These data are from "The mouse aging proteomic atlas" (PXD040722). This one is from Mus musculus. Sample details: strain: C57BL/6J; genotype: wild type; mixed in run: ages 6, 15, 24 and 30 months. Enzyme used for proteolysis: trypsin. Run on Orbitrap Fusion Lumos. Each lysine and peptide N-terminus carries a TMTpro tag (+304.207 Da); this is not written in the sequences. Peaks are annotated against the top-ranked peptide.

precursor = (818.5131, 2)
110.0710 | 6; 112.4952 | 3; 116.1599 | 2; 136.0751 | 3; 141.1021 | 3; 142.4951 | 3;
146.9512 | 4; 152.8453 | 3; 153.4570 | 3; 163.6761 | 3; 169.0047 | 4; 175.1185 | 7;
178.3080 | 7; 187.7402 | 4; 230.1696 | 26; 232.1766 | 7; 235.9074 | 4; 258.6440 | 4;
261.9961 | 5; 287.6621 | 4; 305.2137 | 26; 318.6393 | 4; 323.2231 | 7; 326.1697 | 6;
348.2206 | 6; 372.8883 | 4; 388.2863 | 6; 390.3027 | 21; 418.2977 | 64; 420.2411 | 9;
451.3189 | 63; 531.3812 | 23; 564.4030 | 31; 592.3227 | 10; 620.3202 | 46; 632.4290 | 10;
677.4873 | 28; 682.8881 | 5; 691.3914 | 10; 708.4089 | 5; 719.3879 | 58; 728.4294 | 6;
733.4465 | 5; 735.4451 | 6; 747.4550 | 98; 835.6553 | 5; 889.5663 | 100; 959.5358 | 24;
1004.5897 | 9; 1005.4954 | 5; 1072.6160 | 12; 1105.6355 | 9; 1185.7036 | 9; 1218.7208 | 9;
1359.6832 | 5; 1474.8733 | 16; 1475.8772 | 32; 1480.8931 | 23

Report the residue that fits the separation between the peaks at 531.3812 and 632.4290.
The step is 101.0478; threonine (T) has residue mass 101.0477 and matches it.

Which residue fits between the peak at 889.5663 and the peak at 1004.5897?
Difference 115.0234, in line with aspartate (D) (residue mass 115.0269).

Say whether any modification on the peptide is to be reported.
No, there is none to report.

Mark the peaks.
451.3189: y1 +K, 564.4030: y2 +L, 677.4873: y3 +I, 889.5663: y5 +PD, 1004.5897: y6 +D, 1105.6355: y7 +T, 1218.7208: y8 +I, 418.2977: b1 +I, 531.3812: b2 +I, 632.4290: b3 +T, 747.4550: b4 +D, 959.5358: b6 +PD, 1072.6160: b7 +I, 1185.7036: b8 +L, 390.3027: a1, 326.1697: int PDI, 305.2137: whole tag

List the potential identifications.
IITDPDILK
Conf.: 99%

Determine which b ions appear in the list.
b1, b2, b3, b4, b6, b7 and b8.

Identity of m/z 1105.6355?
Peak at m/z 1105.6355, assigned y7: the last 7 residues (TDPDILK), charge 1+.

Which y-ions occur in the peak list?
y1, y2, y3, y5, y6, y7 and y8.

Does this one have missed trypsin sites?
Missed cleavages: none.